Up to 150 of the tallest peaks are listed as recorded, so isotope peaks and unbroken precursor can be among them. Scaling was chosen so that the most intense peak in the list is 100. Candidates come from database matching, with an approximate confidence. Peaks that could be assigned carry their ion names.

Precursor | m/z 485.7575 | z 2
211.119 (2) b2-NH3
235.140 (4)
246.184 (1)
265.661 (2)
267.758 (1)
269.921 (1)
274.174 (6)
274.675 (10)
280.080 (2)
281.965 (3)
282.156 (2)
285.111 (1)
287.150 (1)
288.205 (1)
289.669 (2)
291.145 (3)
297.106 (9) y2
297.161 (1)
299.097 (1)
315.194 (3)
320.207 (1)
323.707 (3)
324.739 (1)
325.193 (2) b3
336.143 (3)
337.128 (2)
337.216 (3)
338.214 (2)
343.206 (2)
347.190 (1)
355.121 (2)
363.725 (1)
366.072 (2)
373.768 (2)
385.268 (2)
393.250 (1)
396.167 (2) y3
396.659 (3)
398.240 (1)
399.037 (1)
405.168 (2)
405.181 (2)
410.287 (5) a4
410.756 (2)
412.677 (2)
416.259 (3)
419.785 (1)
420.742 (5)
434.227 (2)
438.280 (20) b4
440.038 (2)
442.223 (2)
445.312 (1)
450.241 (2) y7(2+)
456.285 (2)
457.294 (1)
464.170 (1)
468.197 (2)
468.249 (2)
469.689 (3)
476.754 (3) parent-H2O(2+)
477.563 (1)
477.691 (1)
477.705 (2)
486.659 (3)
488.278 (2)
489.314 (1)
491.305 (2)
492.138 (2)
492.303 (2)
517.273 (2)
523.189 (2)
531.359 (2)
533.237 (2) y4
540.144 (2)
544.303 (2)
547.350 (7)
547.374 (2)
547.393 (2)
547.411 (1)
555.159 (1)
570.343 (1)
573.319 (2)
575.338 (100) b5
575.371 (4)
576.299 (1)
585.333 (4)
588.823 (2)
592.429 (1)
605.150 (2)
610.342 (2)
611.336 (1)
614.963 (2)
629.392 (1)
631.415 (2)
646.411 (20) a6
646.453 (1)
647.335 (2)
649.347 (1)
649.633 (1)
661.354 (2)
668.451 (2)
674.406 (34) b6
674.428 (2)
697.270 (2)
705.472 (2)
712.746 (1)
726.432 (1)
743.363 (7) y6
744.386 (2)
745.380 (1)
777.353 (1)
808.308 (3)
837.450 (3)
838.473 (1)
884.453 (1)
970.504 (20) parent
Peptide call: ARPLHVYD
Est. probability: 0.98
Lower-ranked matches: none in contention
Chemical formula: C44H67N13O12
Precursor error: -2.8 ppm
Share of listed intensity explained: 53%
From protein: Phenylalanine--tRNA ligase beta subunit (pheT, Q9A9E5)
Location: 258-265
Measured neutral mass: 969.500 Da
Cleavage: one end was not made by the enzyme

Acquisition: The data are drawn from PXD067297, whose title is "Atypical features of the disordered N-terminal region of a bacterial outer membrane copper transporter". Material from Caulobacter vibrioides NA1000 was analysed. The sample: strain: NA1000; medium: PYE. Digest: trypsin. Acquired on timsTOF Pro.